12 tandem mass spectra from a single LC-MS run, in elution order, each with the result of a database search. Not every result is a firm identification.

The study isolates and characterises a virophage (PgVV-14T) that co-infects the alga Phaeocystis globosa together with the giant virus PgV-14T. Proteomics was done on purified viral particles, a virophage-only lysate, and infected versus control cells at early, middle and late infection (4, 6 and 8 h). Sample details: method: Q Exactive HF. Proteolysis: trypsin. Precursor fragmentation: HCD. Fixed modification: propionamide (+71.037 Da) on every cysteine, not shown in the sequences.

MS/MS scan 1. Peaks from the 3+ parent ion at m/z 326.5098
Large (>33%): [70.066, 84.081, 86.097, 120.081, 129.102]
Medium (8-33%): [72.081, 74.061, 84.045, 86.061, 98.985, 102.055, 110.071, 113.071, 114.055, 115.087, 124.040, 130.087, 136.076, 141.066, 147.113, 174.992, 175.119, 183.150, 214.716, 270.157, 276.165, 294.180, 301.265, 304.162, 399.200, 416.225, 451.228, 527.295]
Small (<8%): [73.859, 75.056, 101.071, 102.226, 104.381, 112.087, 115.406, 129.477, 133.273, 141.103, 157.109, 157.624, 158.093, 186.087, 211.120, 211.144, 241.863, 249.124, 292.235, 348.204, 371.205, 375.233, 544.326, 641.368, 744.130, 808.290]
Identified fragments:
175.119: y1 +R
304.162: y2 +E
451.228: y3 +F
114.055: b1 +(+42.01)-A
270.157: b2 +R
399.200: b3 +E
527.295: b4 +K
157.109: y1-18
158.093: y1-17
86.061: a1
371.205: a3
84.045: imm. E-18
84.081: imm. K-17
102.055: imm. E
112.087: imm. R-17
120.081: imm. F
Peptide matches:
1) (+42.01)-AREKFER [probable]
Formula: C42H68N14O13; Backbone bonds with an ion: 6 of 6

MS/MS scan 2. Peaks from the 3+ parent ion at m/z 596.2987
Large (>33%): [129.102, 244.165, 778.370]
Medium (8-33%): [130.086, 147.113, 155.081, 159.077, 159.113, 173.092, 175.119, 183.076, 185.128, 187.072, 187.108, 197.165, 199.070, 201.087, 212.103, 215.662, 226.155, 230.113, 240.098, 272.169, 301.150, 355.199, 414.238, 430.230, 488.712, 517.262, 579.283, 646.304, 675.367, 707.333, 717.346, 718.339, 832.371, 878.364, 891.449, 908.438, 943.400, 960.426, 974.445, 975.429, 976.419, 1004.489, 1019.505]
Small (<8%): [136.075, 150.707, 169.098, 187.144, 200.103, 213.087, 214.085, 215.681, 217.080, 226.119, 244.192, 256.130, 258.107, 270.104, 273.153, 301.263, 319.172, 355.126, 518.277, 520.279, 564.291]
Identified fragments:
147.113: y1 +K
244.165: y2 +P
187.108: y3^2 +E
430.230: y4 +G
517.262: y5 +S
646.304: y6 +E
717.346: y7 +A
832.371: y8 +D
960.426: y9 +Q
414.238: b7^2
129.102: y1-18
130.086: y1-17
226.155: y2-18
355.199: y3-18
943.400: y9-17
Peptide matches:
1) KIKEQAEQDAESGEPK [secure]
Formula: C74H123N21O30; Backbone bonds with an ion: 9 of 15

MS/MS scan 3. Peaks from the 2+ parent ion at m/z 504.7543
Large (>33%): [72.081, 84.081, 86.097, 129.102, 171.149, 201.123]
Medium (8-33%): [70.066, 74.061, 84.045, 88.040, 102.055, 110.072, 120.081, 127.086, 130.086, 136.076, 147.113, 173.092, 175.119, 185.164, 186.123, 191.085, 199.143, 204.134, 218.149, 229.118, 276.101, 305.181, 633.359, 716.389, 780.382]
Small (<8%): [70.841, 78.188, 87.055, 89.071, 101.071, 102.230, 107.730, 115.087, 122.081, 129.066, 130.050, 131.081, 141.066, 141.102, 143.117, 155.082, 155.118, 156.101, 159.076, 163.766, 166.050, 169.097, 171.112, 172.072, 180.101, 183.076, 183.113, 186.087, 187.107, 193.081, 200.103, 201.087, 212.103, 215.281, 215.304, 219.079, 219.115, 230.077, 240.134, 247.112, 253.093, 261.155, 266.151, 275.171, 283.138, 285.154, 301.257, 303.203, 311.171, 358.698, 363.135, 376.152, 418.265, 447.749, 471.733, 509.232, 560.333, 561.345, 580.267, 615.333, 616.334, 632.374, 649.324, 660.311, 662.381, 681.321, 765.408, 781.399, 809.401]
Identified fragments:
147.113: y1 +K
218.149: y2 +A
305.181: y3 +S
418.265: y4 +I
633.359: y6 +QS
780.382: y7 +M(+15.99)
229.118: b2 +DI
376.152: b3 +M(+15.99)
129.102: y1-18
130.086: y1-17
616.334: y6-17
716.389: y7-64
88.040: a1
201.123: a2
363.135: internal-M(+15.99)QS
84.045: imm. Q-17
84.081: imm. K-17
86.097: imm. L/I
101.071: imm. Q
Peptide matches:
1) DIM(+15.99)QSISAK [probable]
Formula: C41H73N11O16S; Backbone bonds with an ion: 6 of 8

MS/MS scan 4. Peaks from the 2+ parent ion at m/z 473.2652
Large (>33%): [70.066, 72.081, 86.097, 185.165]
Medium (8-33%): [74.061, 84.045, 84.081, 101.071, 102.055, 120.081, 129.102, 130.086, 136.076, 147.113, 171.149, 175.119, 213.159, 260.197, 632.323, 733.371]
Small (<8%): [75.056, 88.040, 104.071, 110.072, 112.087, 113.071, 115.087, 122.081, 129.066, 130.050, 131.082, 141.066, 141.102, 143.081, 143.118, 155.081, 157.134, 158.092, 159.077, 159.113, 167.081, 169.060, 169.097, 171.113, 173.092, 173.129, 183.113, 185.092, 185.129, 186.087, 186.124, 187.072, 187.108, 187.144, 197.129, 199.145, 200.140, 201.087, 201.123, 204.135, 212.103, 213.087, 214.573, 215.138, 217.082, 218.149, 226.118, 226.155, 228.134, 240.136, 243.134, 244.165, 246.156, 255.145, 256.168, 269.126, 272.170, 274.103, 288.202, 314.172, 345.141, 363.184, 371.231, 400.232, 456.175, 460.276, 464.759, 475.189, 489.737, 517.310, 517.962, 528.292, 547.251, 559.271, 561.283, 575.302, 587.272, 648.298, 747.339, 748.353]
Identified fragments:
147.113: y1 +K
260.197: y2 +I
460.276: y4 +AE
575.302: y5 +D
632.323: y6 +G
733.371: y7 +T
213.159: b2 +LV
371.231: b4 +TG
129.102: y1-18
130.086: y1-17
185.165: a2
131.082: internal-TG-28
141.066: internal-TG-18
159.077: internal-TG
173.092: internal-AE-28
173.129: internal-VT-28
183.113: internal-VT-18
187.072: internal-DA
201.087: internal-AE
201.123: internal-VT
215.138: internal-EI-28
243.134: internal-EI
274.103: internal-TGD
314.172: internal-AEI
345.141: internal-TGDA
72.081: imm. V
74.061: imm. T
84.045: imm. E-18
84.081: imm. K-17
86.097: imm. L/I
88.040: imm. D
102.055: imm. E
Peptide matches:
1) LVTGDAEIK [probable]
Formula: C41H72N10O15; Backbone bonds with an ion: 6 of 8

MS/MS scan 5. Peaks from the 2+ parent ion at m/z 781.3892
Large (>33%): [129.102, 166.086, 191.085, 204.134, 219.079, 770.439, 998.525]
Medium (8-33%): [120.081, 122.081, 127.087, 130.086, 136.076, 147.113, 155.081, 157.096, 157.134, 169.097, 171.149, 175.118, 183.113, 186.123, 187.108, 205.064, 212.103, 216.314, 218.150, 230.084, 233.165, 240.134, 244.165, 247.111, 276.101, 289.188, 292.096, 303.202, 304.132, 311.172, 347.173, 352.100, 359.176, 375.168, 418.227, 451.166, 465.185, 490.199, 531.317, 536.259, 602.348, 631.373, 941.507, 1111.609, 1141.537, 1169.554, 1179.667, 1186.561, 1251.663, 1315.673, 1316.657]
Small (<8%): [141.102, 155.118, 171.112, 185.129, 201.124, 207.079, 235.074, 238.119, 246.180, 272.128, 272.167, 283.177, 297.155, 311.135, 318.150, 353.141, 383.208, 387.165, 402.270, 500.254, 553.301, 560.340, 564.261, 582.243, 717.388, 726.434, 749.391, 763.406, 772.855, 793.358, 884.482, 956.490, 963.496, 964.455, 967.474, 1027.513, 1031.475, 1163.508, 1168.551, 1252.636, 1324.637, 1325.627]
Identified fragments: none
Peptide matches: unassigned

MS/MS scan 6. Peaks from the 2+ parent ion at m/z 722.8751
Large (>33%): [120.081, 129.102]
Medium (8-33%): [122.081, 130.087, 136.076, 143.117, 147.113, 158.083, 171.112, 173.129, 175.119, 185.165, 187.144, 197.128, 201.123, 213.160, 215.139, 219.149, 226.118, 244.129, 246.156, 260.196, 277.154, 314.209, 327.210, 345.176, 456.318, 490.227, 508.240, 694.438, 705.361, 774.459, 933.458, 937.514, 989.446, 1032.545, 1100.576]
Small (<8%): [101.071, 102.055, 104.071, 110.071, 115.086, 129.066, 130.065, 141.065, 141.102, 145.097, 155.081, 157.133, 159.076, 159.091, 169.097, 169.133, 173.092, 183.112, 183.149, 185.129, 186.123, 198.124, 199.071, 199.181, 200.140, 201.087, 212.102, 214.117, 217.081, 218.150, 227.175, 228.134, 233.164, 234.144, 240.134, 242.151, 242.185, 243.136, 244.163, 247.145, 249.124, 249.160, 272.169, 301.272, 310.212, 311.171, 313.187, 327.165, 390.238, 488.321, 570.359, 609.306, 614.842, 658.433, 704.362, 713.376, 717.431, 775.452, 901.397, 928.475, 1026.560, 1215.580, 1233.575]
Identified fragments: none
Peptide matches: no reliable match

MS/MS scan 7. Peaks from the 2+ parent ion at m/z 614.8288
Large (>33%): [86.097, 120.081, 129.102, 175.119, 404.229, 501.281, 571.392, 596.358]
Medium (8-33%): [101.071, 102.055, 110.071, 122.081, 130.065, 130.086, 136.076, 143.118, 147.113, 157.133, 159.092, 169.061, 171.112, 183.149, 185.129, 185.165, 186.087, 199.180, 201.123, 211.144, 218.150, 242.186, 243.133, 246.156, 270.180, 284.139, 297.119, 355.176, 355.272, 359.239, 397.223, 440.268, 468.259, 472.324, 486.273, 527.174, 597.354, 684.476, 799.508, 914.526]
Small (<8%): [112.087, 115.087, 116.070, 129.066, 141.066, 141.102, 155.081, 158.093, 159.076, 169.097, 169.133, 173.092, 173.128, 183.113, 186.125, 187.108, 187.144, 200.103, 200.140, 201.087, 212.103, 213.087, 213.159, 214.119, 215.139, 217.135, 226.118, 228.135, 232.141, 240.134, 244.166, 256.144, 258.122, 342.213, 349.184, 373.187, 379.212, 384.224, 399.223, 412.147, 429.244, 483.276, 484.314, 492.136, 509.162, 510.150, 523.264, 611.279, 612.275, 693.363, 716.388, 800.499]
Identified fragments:
175.119: y1 +R
246.156: y2 +A
359.239: y3 +L
472.324: y4 +I
571.392: y5 +V
684.476: y6 +I
799.508: y7 +D
914.526: y8 +D
158.093: y1-17
342.213: y3-17
169.061: b2-18
297.119: b3-18
412.147: b4-18
527.174: b5-18
102.055: a1
159.076: a2
86.097: imm. L/I
101.071: imm. Q
112.087: imm. R-17
Peptide matches:
1) EGQDDIVILAR [secure]
Formula: C52H89N15O19; Backbone bonds with an ion: 8 of 10

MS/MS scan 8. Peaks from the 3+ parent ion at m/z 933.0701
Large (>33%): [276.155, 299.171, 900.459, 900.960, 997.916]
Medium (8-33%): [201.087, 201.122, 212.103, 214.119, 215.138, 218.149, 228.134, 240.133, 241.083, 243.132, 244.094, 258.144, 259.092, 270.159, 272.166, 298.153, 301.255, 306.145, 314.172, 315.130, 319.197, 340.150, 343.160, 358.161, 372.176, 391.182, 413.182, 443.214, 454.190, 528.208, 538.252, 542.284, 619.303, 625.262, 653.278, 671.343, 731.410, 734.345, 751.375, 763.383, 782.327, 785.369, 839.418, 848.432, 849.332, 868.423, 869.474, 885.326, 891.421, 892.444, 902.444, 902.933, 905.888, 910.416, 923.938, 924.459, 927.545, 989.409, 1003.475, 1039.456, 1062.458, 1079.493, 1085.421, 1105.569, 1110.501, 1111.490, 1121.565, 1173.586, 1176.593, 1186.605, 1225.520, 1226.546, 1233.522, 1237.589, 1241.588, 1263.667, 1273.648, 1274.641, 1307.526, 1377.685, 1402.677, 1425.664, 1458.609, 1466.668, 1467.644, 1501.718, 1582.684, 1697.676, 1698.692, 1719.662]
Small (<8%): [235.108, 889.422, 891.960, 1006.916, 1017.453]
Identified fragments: none
Peptide matches: unknown

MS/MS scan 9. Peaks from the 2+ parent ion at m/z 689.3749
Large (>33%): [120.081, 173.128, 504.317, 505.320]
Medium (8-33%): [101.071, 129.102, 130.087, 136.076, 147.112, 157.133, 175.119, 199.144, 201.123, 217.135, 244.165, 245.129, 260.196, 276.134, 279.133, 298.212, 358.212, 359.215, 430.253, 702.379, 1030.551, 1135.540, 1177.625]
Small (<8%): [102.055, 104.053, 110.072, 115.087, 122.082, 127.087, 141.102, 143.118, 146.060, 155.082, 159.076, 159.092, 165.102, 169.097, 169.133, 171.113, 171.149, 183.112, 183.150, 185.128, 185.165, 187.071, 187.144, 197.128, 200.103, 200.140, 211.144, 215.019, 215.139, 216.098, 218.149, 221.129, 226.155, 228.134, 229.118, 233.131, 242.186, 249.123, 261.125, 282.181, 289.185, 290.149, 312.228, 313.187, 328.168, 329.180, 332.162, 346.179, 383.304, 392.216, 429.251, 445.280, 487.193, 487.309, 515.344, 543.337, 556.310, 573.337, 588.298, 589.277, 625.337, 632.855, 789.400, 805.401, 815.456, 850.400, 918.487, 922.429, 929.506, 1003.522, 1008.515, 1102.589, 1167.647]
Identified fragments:
147.112: y1 +K
218.149: y2 +A
289.185: y3 +A
445.280: y5 +GV
573.337: y6 +Q
702.379: y7 +E
815.456: y8 +L
929.506: y9 +N
215.139: b2 +TI
805.401: b7
129.102: y1-18
130.087: y1-17
200.140: y2-18
201.123: y2-17
556.310: y6-17
197.128: b2-18
187.144: a2
101.071: imm. Q
102.055: imm. E
120.081: imm. F
Peptide matches:
1) TIFSNLEQGVAAK [probable]
Formula: C61H100N16O20; Backbone bonds with an ion: 9 of 12

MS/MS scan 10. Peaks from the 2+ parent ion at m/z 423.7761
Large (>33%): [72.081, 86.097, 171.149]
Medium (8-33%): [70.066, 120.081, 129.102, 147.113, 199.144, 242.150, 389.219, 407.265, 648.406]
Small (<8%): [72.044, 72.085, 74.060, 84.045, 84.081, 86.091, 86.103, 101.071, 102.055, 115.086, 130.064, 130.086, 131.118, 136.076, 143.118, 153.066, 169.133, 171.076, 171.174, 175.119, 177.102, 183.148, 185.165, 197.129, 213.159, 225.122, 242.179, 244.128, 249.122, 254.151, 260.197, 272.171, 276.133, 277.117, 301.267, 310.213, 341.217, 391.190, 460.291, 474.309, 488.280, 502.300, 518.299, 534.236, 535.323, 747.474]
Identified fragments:
147.113: y1 +K
260.197: y2 +L
407.265: y3 +F
535.323: y4 +Q
648.406: y5 +L
747.474: y6 +V
199.144: b2 +VV
129.102: y1-18
130.086: y1-17
518.299: y4-17
171.149: a2
185.165: internal-VL-28
213.159: internal-VL
242.150: internal-LQ
276.133: internal-QF
341.217: internal-VLQ
389.219: internal-LQF
502.300: internal-LQFL
72.081: imm. V
84.045: imm. Q-17
84.081: imm. K-17
86.097: imm. L/I
101.071: imm. Q
120.081: imm. F
Peptide matches:
1) VVLQFLK [probable]
Formula: C42H71N9O9; Backbone bonds with an ion: 6 of 6

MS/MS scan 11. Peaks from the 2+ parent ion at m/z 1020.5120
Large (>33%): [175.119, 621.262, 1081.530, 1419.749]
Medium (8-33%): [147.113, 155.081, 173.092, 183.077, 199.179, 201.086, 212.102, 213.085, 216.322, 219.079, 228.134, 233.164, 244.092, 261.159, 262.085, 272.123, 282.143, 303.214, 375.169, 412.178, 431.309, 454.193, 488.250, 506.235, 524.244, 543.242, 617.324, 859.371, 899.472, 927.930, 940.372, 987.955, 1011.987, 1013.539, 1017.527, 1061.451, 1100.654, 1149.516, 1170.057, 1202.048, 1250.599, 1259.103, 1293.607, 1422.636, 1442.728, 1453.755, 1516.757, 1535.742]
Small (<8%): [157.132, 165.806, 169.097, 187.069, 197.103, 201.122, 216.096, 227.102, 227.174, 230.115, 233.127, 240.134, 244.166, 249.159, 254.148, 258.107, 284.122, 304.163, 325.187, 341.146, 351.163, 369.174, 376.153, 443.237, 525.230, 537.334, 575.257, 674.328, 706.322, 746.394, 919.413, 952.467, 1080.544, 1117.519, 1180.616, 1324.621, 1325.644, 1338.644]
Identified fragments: none
Peptide matches: no reliable match

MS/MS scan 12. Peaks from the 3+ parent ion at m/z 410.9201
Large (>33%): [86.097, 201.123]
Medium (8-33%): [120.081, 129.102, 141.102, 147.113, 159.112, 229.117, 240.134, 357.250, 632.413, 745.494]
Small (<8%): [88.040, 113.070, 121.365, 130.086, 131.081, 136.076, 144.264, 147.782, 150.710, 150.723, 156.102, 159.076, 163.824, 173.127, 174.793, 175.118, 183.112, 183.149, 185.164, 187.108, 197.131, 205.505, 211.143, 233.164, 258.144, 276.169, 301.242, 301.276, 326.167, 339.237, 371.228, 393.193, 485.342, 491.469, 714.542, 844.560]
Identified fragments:
147.113: y1 +K
357.250: y3 +PL
485.342: y4 +K
632.413: y5 +F
745.494: y6 +L
844.560: y7 +V
229.117: b2 +DI
129.102: y1-18
130.086: y1-17
339.237: y3-18
88.040: a1
201.123: a2
131.081: internal-AS-28
159.076: internal-AS
159.112: internal-SV-28
183.149: internal-PL-28
187.108: internal-SV
211.143: internal-PL
240.134: internal-ASV-18
258.144: internal-ASV
276.169: internal-FK
371.228: internal-IASV
86.097: imm. L/I
120.081: imm. F
Peptide matches:
1) DIASVLFKPLK [secure]
Formula: C59H99N13O15; Backbone bonds with an ion: 7 of 10